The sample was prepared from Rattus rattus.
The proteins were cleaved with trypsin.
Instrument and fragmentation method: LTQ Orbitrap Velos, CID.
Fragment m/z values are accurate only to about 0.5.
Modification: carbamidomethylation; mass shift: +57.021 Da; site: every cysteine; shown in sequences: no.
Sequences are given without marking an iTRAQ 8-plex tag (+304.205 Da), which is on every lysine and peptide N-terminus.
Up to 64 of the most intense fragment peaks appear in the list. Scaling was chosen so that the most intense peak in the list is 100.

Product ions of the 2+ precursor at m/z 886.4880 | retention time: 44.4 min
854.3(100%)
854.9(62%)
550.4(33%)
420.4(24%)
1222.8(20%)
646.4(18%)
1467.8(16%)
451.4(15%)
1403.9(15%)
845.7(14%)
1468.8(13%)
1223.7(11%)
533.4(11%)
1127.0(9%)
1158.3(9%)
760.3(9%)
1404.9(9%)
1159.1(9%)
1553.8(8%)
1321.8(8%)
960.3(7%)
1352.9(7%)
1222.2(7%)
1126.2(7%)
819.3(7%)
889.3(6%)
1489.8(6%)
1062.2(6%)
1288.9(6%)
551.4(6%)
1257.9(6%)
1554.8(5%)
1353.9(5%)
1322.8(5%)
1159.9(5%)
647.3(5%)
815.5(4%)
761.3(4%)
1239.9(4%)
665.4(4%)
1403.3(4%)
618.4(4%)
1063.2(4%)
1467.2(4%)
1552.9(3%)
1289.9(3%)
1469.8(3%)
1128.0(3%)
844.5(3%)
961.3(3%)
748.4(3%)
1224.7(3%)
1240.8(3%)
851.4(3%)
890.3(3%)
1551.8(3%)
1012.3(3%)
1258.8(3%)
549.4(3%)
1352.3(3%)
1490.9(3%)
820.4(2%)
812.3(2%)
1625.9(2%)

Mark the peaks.
y1+ +K 451.4, y2+ +V 550.4, y3+ +D 665.4, y4+ +M(ox) 812.3, y8+ 1239.9, y9+ +L 1352.9, b1+ +D 420.4, b2+ +L 533.4, b3+ +I 646.4, b4+ +N 760.3, b9+ 1321.8, a3+ 618.4, b8+ or y8-NH3+ 1222.8, y2+ isotope 551.4, b3+ isotope 647.3, b4+ isotope 761.3, y8+ isotope 1240.8, b9+ isotope 1322.8, y9+ isotope 1353.9

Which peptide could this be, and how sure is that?
DLINEAM(ox)DVK [confident]

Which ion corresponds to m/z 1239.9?
m/z 1239.9 is assigned as y8+, that is, the last 8 residues (INEAMDVK), charge 1+.